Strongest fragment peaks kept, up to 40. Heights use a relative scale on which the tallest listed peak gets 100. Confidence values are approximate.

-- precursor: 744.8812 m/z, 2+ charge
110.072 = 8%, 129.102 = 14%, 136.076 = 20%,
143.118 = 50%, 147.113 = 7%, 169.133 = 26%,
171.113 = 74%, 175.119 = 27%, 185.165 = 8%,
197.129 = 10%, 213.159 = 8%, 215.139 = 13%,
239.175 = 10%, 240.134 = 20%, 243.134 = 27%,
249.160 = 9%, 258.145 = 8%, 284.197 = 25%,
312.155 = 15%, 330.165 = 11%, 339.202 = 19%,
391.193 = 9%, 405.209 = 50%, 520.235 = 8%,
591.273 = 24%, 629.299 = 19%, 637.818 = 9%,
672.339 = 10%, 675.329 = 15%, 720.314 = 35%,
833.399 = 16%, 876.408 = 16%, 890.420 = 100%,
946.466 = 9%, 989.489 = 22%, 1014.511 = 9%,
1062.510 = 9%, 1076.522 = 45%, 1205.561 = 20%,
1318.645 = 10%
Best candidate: AVLESVGIEADSE[+14.0157]R
Est. probability: 0.70
Alternative assignments: AVLESVGIEAD[+14.0157]SER, probability 0.20
Localization is not certain.
Taxon: Neurospora crassa; Precursor neutral mass: 1487.748 Da
Peak assignments for the leading candidate:
110.072 = 8% (?), 129.102 = 14% (?), 136.076 = 20% (?),
143.118 = 50% (a2), 147.113 = 7% (?), 169.133 = 26% (?),
171.113 = 74% (b2), 175.119 = 27% (y1), 185.165 = 8% (int VL-CO),
197.129 = 10% (?), 213.159 = 8% (int VL), 215.139 = 13% (int LE-CO),
239.175 = 10% (?), 240.134 = 20% (?), 243.134 = 27% (int LE),
249.160 = 9% (?), 258.145 = 8% (?), 284.197 = 25% (b3),
312.155 = 15% (int LES-H2O), 330.165 = 11% (int LES), 339.202 = 19% (?),
391.193 = 9% (?), 405.209 = 50% (y3), 520.235 = 8% (y4),
591.273 = 24% (y5), 629.299 = 19% (?), 637.818 = 9% (?),
672.339 = 10% (?), 675.329 = 15% (?), 720.314 = 35% (y6),
833.399 = 16% (y7), 876.408 = 16% (?), 890.420 = 100% (y8),
946.466 = 9% (?), 989.489 = 22% (y9), 1014.511 = 9% (?),
1062.510 = 9% (?), 1076.522 = 45% (y10), 1205.561 = 20% (y11),
1318.645 = 10% (y12)

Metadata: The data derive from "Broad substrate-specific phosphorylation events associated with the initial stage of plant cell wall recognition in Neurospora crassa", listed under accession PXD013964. The sample comes from Neurospora crassa. Experimental condition: strain: FGSC 2489; genotype: wild type; medium: Vogel's salts, pre-grown on 2% sucrose; treatment: glucomannodextrins; dose: 2 mM; time: 2 minute. Proteins were subjected to digestion with trypsin. MS/MS acquired on Q Exactive.